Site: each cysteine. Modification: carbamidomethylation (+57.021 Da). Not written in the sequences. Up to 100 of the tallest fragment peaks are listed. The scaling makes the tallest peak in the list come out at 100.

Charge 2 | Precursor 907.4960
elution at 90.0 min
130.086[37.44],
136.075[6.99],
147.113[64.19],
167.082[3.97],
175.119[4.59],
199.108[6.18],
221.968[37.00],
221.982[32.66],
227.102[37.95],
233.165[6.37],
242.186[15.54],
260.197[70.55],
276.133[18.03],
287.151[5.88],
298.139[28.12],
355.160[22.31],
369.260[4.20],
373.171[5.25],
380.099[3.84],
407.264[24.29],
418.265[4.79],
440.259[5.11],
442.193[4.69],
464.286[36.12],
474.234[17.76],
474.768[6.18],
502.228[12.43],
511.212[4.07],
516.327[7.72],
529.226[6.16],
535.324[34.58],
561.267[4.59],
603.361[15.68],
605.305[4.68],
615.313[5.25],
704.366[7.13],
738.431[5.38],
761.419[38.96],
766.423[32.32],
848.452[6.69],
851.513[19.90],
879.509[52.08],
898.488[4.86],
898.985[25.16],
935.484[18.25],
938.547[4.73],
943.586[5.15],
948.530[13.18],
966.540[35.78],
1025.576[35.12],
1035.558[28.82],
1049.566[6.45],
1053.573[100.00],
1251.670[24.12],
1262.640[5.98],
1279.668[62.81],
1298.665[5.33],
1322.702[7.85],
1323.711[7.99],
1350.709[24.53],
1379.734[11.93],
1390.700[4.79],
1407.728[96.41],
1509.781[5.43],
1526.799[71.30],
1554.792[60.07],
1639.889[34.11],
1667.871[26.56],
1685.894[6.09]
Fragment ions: [(147.113, "y1"), (260.197, "y2"), (407.264, "y3"), (464.286, "y4"), (535.324, "y5"), (761.419, "y7"), (848.452, "y8"), (935.484, "y9"), (1298.665, "y12"), (369.260, "b3"), (516.327, "b4"), (603.361, "b5"), (766.423, "b6"), (879.509, "b7"), (966.540, "b8"), (1053.573, "b9"), (1279.668, "b11"), (1350.709, "b12"), (1407.728, "b13"), (704.366, "b13++"), (1554.792, "b14"), (1667.871, "b15"), (130.086, "y1-NH3"), (242.186, "y2-H2O"), (1526.799, "y14-H2O"), (948.530, "b8-H2O"), (474.768, "b8-H2O++"), (1035.558, "b9-H2O"), (1262.640, "b11-NH3"), (1390.700, "b13-NH3"), (738.431, "a6"), (851.513, "a7"), (938.547, "a8"), (1025.576, "a9"), (1251.670, "a11"), (1322.702, "a12"), (1379.734, "a13"), (1639.889, "a15"), (898.488, "precursor-H2O++"), (898.985, "precursor-NH3++"), (199.108, "internal-PE-CO"), (227.102, "internal-PE"), (276.133, "internal-AGF"), (298.139, "internal-PEA"), (355.160, "internal-PEAG"), (502.228, "internal-PEAGF"), (615.313, "internal-PEAGFL"), (136.075, "imm. Y"), (1323.711, "a12 M+1")]
First choice: RLVFSYISSPEAGFLK
Confidence: 99%
Chemical formula: C86H132N20O23
Calculated mass: 1812.9774 Da
Error: +0.0 ppm
Explained intensity: 88%
Bond coverage: 12 of 15
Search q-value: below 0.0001
Taxon: Cajanus cajan
Observed mass: 1812.977 Da
Order taken from the database: R1-V3, P10-E11

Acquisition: The biological source of the sample is Cajanus cajan. Leaf proteomes of pod borer susceptible Cajanus cajan and resistant wild relative Cajanus platycarpus are compared after Helicoverpa armigera herbivory. The design likely includes control and herbivore-fed leaves at time points such as 96 h. Proteins were cut into peptides with trypsin. Which instrument? Q Exactive HF.